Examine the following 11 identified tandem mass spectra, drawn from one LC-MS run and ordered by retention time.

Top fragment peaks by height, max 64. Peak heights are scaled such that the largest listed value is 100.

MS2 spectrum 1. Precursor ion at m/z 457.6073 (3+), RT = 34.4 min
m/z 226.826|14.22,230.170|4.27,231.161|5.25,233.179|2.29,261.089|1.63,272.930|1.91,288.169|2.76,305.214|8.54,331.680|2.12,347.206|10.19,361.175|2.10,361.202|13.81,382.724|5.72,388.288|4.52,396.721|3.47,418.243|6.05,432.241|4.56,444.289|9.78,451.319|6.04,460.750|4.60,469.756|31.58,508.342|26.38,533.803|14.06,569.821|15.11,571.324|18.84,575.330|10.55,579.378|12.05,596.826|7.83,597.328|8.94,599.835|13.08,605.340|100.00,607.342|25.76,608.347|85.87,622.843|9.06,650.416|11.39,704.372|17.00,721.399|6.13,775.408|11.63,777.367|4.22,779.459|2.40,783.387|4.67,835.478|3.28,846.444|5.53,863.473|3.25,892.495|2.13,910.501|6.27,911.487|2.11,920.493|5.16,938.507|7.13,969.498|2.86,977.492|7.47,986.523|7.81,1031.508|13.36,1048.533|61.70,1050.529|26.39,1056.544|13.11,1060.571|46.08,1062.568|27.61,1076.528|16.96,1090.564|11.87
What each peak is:
451.319  y1
508.342  y2
579.378  y3
650.416  y4
779.459  y5
910.501  y6
231.161  b1++
721.399  b3
361.202  b3++
396.721  b4++
863.473  b5
432.241  b5++
920.493  b6
460.750  b6++
892.495  y6-H2O
575.330  b2-NH3
288.169  b2-NH3++
704.372  b3-NH3
775.408  b4-NH3
846.444  b5-NH3
835.478  a5
305.214  tag ion
Best hit: [TMTpro]-RMEAAGK[TMTpro]
P(correct): 90%
Chemical formula: C46[13C]14H105N13[15N]4O16S
Calculated monoisotopic mass: 1369.7997 Da

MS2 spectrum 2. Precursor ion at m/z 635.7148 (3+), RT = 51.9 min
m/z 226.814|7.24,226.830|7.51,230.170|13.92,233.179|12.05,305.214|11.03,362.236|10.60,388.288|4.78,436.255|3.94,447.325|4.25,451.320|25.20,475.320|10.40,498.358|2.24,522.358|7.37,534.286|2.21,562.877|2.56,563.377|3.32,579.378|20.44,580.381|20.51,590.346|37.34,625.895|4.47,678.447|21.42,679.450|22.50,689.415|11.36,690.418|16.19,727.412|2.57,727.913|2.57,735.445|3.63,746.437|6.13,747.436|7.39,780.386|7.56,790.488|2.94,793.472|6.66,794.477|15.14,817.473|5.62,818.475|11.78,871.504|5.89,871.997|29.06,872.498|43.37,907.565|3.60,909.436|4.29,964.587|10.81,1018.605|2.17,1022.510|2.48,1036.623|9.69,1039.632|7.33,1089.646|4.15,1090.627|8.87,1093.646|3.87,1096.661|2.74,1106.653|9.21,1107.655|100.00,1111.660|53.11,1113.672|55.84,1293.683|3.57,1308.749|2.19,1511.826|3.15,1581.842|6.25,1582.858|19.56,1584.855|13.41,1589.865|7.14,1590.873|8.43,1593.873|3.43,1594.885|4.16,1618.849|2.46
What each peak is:
451.320  y1
563.377  y4++
735.445  y7++
436.255  b1
780.386  b4
909.436  b5
1022.510  b6
727.913  b7++
305.214  tag ion
Best hit: [TMTpro]-MTQDELK[TMTpro]K[TMTpro]
P(correct): 90%
Chemical formula: C65[13C]21H148N14[15N]6O24S
Calculated monoisotopic mass: 1904.1223 Da
Another precursor seems to contribute: [TMTpro]-GIDVGAK[TMTpro] (2+, m/z 634.40): b2 475.320, y2 522.358, y3 579.378, b3 590.346, y4 678.447, b4 689.415, b5 746.437, y5 793.472, b6 817.473

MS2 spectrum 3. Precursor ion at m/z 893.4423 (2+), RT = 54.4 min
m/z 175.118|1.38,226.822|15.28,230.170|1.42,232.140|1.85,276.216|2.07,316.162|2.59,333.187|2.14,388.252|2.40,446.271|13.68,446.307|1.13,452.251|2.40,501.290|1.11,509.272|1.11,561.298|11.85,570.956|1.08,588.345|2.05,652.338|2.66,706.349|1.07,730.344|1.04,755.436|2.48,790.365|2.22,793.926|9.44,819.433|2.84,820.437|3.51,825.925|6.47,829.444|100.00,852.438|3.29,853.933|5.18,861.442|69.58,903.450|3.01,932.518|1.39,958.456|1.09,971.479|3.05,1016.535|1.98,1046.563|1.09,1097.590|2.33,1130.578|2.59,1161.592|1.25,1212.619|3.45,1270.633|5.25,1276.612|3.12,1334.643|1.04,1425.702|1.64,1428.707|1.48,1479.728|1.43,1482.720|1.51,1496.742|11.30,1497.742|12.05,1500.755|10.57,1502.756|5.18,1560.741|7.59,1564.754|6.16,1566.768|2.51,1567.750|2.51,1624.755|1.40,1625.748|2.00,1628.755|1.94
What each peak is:
175.118  y1
232.140  y2
333.187  y3
446.271  y4
561.298  y5
790.365  y7
903.450  y8
1016.535  y9
1130.578  y10
1334.643  y12
452.251  b1
509.272  b2
316.162  y3-NH3
1270.633  y12-CH4SO
706.349  b4-CH4SO
819.433  b5-CH4SO
932.518  b6-CH4SO
1046.563  b7-CH4SO
1161.592  b8-CH4SO
1276.612  b9-CH4SO
861.442  precursor-CH4SO++
Best hit: [TMTpro]-M[Oxidation]GM[Oxidation]NIINDDITGR
P(correct): 90%
Chemical formula: C66[13C]7H125N19[15N]2O26S2
Calculated monoisotopic mass: 1784.8722 Da

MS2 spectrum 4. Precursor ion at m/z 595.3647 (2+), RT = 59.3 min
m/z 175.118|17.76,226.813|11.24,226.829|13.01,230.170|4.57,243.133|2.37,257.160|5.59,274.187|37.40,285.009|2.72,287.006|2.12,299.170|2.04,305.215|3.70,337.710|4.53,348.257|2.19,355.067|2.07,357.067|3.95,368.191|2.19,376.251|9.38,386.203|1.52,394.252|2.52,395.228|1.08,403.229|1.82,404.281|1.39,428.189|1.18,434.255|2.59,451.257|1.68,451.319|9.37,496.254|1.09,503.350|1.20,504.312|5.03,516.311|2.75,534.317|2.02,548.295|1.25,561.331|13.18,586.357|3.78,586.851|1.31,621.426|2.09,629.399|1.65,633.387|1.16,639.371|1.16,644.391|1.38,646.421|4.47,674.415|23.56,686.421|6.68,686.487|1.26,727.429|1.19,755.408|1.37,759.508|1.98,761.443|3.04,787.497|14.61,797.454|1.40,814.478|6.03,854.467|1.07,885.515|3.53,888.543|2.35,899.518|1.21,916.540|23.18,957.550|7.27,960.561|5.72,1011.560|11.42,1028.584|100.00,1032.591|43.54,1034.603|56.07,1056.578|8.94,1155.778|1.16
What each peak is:
175.118  y1
274.187  y2
403.229  y3
516.311  y4
629.399  y5
686.421  y6
814.478  y7
376.251  b1
504.312  b2
561.331  b3
674.415  b4
787.497  b5
916.540  b6
257.160  y2-NH3
386.203  y3-NH3
797.454  y7-NH3
899.518  b6-NH3
348.257  a1
646.421  a4
759.508  a5
888.543  a6
586.357  precursor-H2O++
586.851  precursor-NH3++
299.170  internal QGL
305.215  tag ion
Best hit: [TMTpro]-AQGLLEVR
P(correct): 99%
Chemical formula: C46[13C]7H93N13[15N]2O15
Calculated monoisotopic mass: 1188.7151 Da

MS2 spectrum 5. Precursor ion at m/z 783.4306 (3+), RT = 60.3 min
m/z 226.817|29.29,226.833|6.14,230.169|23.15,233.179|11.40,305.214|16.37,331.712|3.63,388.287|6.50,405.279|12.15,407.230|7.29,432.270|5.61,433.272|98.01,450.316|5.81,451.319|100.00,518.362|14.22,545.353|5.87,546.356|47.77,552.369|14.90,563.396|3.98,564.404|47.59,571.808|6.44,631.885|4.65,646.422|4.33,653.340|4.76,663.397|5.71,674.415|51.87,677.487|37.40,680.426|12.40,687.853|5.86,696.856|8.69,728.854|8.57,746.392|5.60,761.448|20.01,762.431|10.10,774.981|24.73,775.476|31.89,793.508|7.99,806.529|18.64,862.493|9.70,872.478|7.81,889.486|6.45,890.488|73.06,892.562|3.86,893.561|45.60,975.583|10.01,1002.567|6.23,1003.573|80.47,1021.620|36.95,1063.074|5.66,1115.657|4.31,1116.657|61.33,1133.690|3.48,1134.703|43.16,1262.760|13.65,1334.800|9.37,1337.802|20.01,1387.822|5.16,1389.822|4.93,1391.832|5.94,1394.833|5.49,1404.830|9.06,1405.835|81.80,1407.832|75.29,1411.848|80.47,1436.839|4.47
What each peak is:
451.319  y1
552.369  y2
680.426  y3
793.508  y4
762.431  b4
728.854  b10++
663.397  y3-NH3
331.712  y3-H2O++
305.214  tag ion
Best hit: [TMTpro]-RM[Oxidation]PGDLSEYSVIQTK[TMTpro]
P(correct): 90%
Chemical formula: C90[13C]14H172N22[15N]4O32S
Calculated monoisotopic mass: 2347.2703 Da
Another precursor seems to contribute: [TMTpro]-QIQSEIIK[TMTpro] (2+, m/z 783.99): b2 546.356, y2 564.404, b3 674.415, y3 677.487, b4 761.448, y4 806.529, b5 890.488, y5 893.561, b6 1003.573, y6 1021.620, b7 1116.657, y7 1134.703

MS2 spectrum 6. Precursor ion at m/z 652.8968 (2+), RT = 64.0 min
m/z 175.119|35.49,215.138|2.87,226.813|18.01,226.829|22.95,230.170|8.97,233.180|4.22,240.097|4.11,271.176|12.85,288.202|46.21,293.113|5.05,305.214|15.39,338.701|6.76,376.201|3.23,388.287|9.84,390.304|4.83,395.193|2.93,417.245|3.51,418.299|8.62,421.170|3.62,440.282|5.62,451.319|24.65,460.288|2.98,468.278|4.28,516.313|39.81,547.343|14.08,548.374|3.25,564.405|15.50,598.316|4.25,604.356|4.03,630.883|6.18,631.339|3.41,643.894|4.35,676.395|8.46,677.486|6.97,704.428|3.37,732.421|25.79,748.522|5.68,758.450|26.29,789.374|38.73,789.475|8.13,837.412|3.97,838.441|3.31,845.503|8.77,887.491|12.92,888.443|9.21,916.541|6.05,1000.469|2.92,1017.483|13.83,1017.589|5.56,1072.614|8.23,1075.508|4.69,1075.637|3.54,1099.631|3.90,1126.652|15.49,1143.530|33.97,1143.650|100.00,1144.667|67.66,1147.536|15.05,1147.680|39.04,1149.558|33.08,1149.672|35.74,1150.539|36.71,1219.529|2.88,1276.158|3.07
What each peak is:
175.119  y1
288.202  y2
460.288  y4
758.450  y7
887.491  y8
418.299  b1
547.343  b2
604.356  b3
732.421  b4
845.503  b5
916.541  b6
1017.589  b7
271.176  y2-NH3
390.304  a1
704.428  a4
643.894  precursor-H2O++
305.214  tag ion
Best hit: [TMTpro]-LEGQLATLR
P(correct): 99%
Chemical formula: C51[13C]7H102N14[15N]2O17
Calculated monoisotopic mass: 1303.7784 Da

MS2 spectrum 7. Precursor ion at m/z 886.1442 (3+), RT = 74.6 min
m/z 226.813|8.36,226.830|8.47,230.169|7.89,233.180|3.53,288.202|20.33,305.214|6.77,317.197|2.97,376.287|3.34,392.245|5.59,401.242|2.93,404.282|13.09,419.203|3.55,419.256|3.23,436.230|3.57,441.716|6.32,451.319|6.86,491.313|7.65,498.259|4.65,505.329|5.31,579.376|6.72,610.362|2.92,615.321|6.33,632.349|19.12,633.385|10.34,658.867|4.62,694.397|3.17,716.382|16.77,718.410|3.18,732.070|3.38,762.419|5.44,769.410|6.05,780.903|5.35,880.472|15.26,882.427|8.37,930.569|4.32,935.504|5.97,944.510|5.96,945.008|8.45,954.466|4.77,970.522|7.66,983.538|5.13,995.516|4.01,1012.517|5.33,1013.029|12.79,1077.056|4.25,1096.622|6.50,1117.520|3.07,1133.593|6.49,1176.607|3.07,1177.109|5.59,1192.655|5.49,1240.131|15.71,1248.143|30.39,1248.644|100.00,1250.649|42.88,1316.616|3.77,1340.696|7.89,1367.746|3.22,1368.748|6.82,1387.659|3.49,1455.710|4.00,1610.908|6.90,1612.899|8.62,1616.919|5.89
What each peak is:
436.230  y3
632.349  y5
769.410  y6
983.538  y8
1096.622  y9
1340.696  y11
1455.710  y12
1012.517  y17++
392.245  b1
505.329  b2
633.385  b3
658.867  b9++
716.382  b10++
780.903  b11++
944.510  b14++
1013.029  b15++
419.203  y3-NH3
615.321  y5-NH3
935.504  b14-H2O++
880.472  precursor-NH3+++
305.214  tag ion
945.008  b14++ iso1
Best hit: [TMTpro]-SIQPAMLRDDEILTHPVFNR
P(correct): 99%
Chemical formula: C111[13C]7H191N31[15N]2O34S
Calculated monoisotopic mass: 2655.4127 Da
Another precursor seems to contribute: [TMTpro]-YDANNIYLAAQYTQTYNATR (3+, m/z 886.77): b5 882.427, y8 954.466, y9 1117.520, y11 1316.616, y12 1387.659

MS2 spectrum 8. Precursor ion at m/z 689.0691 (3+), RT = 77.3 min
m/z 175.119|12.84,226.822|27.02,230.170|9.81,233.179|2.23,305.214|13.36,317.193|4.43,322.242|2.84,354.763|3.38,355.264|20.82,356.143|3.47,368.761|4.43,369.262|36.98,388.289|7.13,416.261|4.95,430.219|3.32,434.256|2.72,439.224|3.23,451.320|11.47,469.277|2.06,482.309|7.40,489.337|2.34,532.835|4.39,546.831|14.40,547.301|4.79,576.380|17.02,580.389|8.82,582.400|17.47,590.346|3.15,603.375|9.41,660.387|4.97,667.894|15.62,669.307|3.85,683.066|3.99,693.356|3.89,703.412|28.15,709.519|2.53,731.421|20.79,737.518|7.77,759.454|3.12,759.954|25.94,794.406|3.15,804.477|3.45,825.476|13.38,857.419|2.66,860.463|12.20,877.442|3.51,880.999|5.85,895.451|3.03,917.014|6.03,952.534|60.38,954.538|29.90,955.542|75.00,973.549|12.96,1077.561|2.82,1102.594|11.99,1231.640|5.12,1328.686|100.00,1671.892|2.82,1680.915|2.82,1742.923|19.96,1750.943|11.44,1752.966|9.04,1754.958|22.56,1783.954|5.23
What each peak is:
175.119  y1
317.193  y3
416.261  y4
547.301  y5
660.387  y6
731.421  y7
860.463  y8
973.549  y9
1102.594  y10
1231.640  y11
1328.686  y12
737.518  b1
369.262  b1++
482.309  b3++
546.831  b4++
603.375  b5++
667.894  b6++
703.412  b7++
759.954  b8++
825.476  b9++
955.542  y9-H2O
709.519  a1
683.066  precursor-H2O+++
356.143  internal PEE
669.307  internal PEEIEA
305.214  tag ion
Best hit: [TMTpro]-K[TMTpro]PEEIEALMVAAR
P(correct): 99%
Chemical formula: C79[13C]14H159N19[15N]4O26S
Calculated monoisotopic mass: 2064.1898 Da

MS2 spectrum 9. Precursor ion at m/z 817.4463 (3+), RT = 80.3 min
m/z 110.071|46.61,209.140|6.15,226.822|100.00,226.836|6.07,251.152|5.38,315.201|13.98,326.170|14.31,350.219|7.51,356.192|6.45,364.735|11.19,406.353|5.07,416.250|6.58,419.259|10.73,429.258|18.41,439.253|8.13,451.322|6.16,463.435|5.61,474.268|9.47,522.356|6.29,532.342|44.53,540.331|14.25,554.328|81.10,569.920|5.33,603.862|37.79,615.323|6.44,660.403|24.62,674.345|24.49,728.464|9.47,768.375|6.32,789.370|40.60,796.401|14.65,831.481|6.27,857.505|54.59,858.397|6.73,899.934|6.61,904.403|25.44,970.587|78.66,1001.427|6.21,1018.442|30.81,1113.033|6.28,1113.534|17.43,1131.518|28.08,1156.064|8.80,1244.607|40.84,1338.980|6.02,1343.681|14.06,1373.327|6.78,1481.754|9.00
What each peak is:
474.268  y4
674.345  y6
789.370  y7
904.403  y8
1018.442  y9
1131.518  y10
1244.607  y11
1343.681  y12
419.259  b1
532.342  b2
728.464  b4
857.505  b5
970.587  b6
554.328  b7++
603.862  b8++
660.403  b9++
831.481  b12++
356.192  y3-NH3
1001.427  y9-NH3
251.152  internal LH
326.170  internal PVE
350.219  internal LHV
439.253  internal IPVE
110.071  imm H
Best hit: [TMTpro]-NIPVELHVLLNDDAETPTR
P(correct): 99%
Chemical formula: C101[13C]7H177N27[15N]2O35
Calculated monoisotopic mass: 2449.3137 Da

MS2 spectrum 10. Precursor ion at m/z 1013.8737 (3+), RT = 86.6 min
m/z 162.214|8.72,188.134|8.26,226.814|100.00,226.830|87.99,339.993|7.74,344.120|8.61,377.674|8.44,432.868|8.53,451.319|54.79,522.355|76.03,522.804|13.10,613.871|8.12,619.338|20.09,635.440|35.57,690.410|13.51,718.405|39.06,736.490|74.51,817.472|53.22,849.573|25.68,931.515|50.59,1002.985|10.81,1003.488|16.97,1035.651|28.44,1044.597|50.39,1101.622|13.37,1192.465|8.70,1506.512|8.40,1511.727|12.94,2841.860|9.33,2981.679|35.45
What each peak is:
451.319  y1
522.355  y2
635.440  y3
736.490  y4
849.573  y5
1035.651  y6
619.338  b3
718.405  b4
817.472  b5
931.515  b6
1044.597  b7
1101.622  b8
690.410  a4
344.120  internal NDN
Best hit: [TMTpro]-GEQVVNIGSQDMNDNVWLTLAK[TMTpro]
P(correct): 99%
Chemical formula: C120[13C]14H217N31[15N]4O42S
Calculated monoisotopic mass: 3038.5992 Da

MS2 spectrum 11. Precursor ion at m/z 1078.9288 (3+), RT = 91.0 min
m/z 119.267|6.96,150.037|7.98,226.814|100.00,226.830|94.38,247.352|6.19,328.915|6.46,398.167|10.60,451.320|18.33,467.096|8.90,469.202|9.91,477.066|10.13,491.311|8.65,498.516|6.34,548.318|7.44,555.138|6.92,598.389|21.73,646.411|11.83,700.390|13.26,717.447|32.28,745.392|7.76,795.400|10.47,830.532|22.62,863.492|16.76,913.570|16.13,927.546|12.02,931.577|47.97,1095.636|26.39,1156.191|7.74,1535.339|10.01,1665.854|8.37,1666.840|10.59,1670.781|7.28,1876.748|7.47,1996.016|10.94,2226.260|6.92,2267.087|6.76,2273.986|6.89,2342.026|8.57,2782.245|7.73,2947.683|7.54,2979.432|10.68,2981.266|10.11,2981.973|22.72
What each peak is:
451.320  y1
598.389  y2
927.546  y5
1095.636  y7
548.318  y7++
646.411  b3
717.447  b4
830.532  b5
931.577  b6
913.570  b6-H2O
398.167  internal PGEN
469.202  internal PGENA
Best hit: [TMTpro]-DLLAITPGENAVNIADVEPASELFK[TMTpro]
P(correct): 90%
Chemical formula: C133[13C]14H238N30[15N]4O46
Calculated monoisotopic mass: 3233.7681 Da

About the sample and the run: Peptides were generated by digestion with trypsin. Source instrument: Orbitrap Fusion Lumos.